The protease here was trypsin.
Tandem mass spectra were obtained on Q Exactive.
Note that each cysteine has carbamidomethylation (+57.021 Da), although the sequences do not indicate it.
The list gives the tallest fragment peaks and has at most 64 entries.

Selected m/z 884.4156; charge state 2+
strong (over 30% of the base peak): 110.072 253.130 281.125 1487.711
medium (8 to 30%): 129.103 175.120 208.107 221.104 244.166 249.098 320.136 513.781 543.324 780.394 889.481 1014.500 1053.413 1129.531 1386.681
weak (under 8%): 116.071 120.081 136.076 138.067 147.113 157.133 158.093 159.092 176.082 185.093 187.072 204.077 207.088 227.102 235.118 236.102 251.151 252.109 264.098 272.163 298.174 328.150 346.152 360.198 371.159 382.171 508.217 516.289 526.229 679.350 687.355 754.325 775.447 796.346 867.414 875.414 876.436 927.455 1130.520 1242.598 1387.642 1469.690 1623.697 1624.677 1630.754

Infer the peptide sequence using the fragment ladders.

For precursor m/z 884.4156 and charge 2+: neutral mass 1766.817 Da.

y ladder, read from the C-terminal end, beginning with water plus a proton (19.018):
y1 175.120: +156.102 = R
y3 360.198: +185.078 = tentatively A + N, or G + Q, order unknown
y? 516.289: +156.091 = tentatively R, or G + V, order unknown
y? 679.350: +163.061 = Y
y? 780.394: +101.044 = T
y? 927.455: +147.061 = F
y? 1014.500: +87.045 = S
y? 1129.531: +115.031 = D
y? 1242.598: +113.067 = L/I
y? 1487.711: +245.113 = a gap of unknown composition
y? 1630.754: +143.043 = E(+14.02)
From: last y ion; to: whole peptide (MH+); difference: 137.07 = H

Beginning at a proton (1.007), read the b ions from the N-terminus:
b? 281.125: +280.118 = a gap of unknown composition
b? 382.171: +101.046 = T
b? 526.229: +144.058 = tentatively G + S, order unknown
b? 754.325: +228.096 = tentatively D + L/I, or E + V, or M + P, or N + N, order unknown

Putting the steps together: HE[+14.0157]T<144.058>LDSFTY<156.091><185.078>R. This is not a full sequence. Each L may be isoleucine.

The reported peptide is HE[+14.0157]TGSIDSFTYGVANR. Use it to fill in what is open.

Gap 144.058 -> GS (144.053)
Gap 156.091 -> GV (156.090)
Gap 185.078 -> AN (185.080)
Calculated mass 1766.822 Da; observed 1766.817 Da.

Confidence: 90%
Ions assigned: 175.120 y1 | 360.198 y3 | 516.289 y5 | 679.350 y6 | 780.394 y7 | 927.455 y8 | 1014.500 y9 | 1129.531 y10 | 1242.598 y11 | 1386.681 y13 | 1487.711 y14 | 1630.754 y15 | 281.125 b2 | 382.171 b3 | 526.229 b5 | 754.325 b7 | 158.093 y1-NH3 | 1469.690 y14-H2O | 508.217 b5-H2O | 253.130 a2 | 875.414 parent-H2O++ | 110.072 H immonium | 120.081 F immonium | 136.076 Y immonium